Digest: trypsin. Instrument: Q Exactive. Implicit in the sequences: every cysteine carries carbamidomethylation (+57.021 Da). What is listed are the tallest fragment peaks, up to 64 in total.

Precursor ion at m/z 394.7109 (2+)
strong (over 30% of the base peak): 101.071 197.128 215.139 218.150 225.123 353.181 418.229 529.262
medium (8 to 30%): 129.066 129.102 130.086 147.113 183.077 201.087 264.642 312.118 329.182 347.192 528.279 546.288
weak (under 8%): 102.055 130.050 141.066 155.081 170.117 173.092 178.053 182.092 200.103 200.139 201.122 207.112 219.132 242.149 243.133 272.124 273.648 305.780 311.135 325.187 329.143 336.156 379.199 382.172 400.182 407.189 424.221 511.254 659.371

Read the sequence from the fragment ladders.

The neutral mass is 787.407 Da for the 2+ precursor at m/z 394.7109.

With water plus a proton (19.018) as the starting point, the y ladder from the C-terminus reads:
y1 147.113: +128.095 = K
y2 218.150: +71.037 = A
y3 347.192: +129.042 = E
y4 418.229: +71.037 = A
y5 546.288: +128.059 = Q
y6 659.371: +113.083 = L/I
What remains between the final y ion and the whole peptide (MH+)? 129.04 = E

The peptide assignment is ELQAEAK, for which the calculated mass is 787.408 Da. Caveat: nothing in these steps tells L from I.

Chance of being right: 99%
Identified fragments:
- 101.071: immonium Q
- 102.055: a1
- 129.102: y1-18
- 130.086: y1-17
- 147.113: y1
- 173.092: internal AE-28
- 183.077: internal AE-18
- 200.103: internal QA
- 200.139: y2-18
- 201.087: internal AE
- 201.122: y2-17
- 215.139: a2
- 218.150: y2
- 225.123: b2-18
- 242.149: internal LQ
- 243.133: b2
- 264.642: y5-18^2
- 272.124: internal AEA
- 273.648: y5^2
- 311.135: internal QAE-18
- 329.143: internal QAE
- 329.182: y3-18
- 347.192: y3
- 353.181: b3-18
- 400.182: internal QAEA
- 418.229: y4
- 424.221: b4-18
- 528.279: y5-18
- 529.262: y5-17
- 546.288: y5
- 659.371: y6